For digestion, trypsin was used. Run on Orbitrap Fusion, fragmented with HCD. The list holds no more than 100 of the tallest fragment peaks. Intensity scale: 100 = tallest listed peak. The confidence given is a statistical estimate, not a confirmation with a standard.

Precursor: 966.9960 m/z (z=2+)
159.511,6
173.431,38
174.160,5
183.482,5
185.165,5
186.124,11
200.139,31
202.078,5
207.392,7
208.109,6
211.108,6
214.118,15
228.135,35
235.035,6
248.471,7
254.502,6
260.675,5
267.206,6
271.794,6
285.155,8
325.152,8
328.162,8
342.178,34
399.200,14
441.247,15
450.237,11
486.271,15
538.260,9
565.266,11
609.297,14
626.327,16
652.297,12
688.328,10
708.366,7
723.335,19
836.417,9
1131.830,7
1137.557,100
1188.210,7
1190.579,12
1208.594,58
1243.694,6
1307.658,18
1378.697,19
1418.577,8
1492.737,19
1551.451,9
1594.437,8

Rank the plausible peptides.
NINVNAVAPGFIASDMTAK - 0.99

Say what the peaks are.
* 186.124 = internal-NV-CO
* 200.139 = a2
* 211.108 = b2-NH3
* 214.118 = internal-NV
* 228.135 = b2
* 285.155 = internal-VNA
* 325.152 = b3-NH3
* 328.162 = internal-NVN
* 342.178 = b3
* 399.200 = internal-NVNA
* 441.247 = b4
* 450.237 = y4
* 486.271 = internal-PGFIA
* 538.260 = b5-NH3
* 565.266 = y5
* 609.297 = b6-NH3
* 626.327 = b6
* 652.297 = y6
* 708.366 = b7-NH3
* 723.335 = y7
* 836.417 = y8
* 1137.557 = y11
* 1190.579 = y12-H2O
* 1208.594 = y12
* 1307.658 = y13
* 1378.697 = y14
* 1492.737 = y15

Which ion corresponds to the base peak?
What appears at m/z 1137.557 is y11, namely the last 11 residues (PGFIASDMTAK), charge 1+.

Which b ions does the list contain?
b2, b3, b4 and b6.

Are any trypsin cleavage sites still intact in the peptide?
No missed sites.

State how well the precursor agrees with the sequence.
Referenced to the computed m/z of 966.9960, the error is 0.0 ppm.